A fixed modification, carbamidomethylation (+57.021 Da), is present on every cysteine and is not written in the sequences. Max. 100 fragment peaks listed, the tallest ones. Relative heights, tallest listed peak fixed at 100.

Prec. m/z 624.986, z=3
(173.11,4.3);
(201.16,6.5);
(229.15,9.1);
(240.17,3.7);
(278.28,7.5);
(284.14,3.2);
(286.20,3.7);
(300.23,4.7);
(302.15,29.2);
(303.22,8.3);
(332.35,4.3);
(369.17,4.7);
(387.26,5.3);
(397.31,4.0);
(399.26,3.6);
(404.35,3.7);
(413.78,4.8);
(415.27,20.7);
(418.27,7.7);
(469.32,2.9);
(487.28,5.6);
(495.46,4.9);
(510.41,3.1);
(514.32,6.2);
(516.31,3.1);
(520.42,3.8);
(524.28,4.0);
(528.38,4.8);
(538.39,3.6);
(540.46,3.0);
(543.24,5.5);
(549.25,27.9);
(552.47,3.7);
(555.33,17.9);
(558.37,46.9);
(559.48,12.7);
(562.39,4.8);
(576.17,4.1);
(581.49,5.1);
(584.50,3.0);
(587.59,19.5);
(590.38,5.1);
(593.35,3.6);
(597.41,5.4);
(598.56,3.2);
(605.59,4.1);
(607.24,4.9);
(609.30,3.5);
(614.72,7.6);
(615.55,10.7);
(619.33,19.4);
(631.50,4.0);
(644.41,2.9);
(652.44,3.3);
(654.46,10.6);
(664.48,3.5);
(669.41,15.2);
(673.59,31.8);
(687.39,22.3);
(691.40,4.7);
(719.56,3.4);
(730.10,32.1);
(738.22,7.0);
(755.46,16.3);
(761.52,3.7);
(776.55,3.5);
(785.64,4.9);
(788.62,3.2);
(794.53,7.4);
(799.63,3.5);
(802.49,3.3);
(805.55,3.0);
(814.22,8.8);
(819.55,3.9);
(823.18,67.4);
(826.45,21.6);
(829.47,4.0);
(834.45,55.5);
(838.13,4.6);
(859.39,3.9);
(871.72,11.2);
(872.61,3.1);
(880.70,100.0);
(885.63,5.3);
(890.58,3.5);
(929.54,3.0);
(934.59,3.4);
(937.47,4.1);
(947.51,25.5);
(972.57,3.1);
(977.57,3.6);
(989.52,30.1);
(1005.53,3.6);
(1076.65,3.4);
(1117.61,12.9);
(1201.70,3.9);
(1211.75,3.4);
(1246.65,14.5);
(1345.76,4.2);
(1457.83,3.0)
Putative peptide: IDGELVEKYATVHDGAR, firm, 99%
PTMs: none; Intensity explained: 52%; Bonds covered: 14 of 16; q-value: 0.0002; Measured neutral mass: 1871.936 Da; Residues whose order the peaks leave open: G15-R17
Fragment matches: y3+ (303.22), y4+ (418.27), y5+ (555.33), y6+ (654.46), y7+ (755.46), y8+ (826.45), y8++ (413.78), y9+ (989.52), y9++ (495.46), y10+ (1117.61), y11+ (1246.65), y12+ (1345.76), y12++ (673.59), y13++ (730.10), y14++ (794.53), y15++ (823.18), y15+++ (549.25), y16++ (880.70), y16+++ (587.59), b2+ (229.15), b4+ (415.27), b5+ (528.38), y16-H2O++ (871.72), a2+ (201.16), y15-H2O++ or b15++ (814.22), p-H2O+++ (619.33)

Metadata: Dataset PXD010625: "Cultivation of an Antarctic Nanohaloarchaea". Sample details: run type: fraction series; organism: Candidatus Nanohaloarchaeum antarcticus with Halorubrum lacusprofundi (enrichment co-culture); material: cells (whole cell protein extract); extract: SDS-PAGE gel slice, in-gel trypsin digest; fraction: gel slice 95-175 kDa. Enzyme: trypsin. The measurements were made on Orbitrap Fusion Lumos. The fragment scans are low resolution (about ±0.5 m/z).